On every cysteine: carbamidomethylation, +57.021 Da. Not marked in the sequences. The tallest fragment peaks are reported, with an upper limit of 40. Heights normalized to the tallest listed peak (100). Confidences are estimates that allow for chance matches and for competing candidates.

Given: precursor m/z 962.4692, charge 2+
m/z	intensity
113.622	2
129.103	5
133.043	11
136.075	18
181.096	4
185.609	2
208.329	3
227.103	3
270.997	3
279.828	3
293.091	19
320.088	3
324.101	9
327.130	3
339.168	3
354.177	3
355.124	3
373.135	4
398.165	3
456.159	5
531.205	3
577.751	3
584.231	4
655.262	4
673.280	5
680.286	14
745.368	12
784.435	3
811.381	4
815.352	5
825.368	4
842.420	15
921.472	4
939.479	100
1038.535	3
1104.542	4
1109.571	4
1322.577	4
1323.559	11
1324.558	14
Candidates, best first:
  AADDAASAAAAVPPPSGEDLK (confidence 90%)
Elemental formula: C81H130N22O32
Calculated monoisotopic mass: 1922.9222 Da
Precursor error: +0.9 ppm
Share of listed intensity explained: 51%
Backbone bonds with an ion: 7 of 20
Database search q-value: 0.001
Source protein: SKP1-like protein 1 (SKP1, Q6PL11)
Species: Oryza sativa
Observed mass: 1922.924 Da
Fragment assignments:
129.103	y1-H2O
355.124	b4-H2O
373.135	b4
584.231	b7-H2O
655.262	b8-H2O
673.280	b8
745.368	y7
815.352	b10
842.420	y8
921.472	y9-H2O
939.479	y9
1038.535	y10
1109.571	y11

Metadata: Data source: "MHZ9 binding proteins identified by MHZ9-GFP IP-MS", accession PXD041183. The sample was sourced from Oryza sativa. The sample: material: etiolated seedlings; treatment: ethylene; dose: 10 μL/L; time: 8 h ethylene, 2-day-old seedlings; extract: GFP-Trap immunoprecipitation. The protein sample was treated with trypsin for digestion. The mass spectrometer used for acquisition was Q Exactive.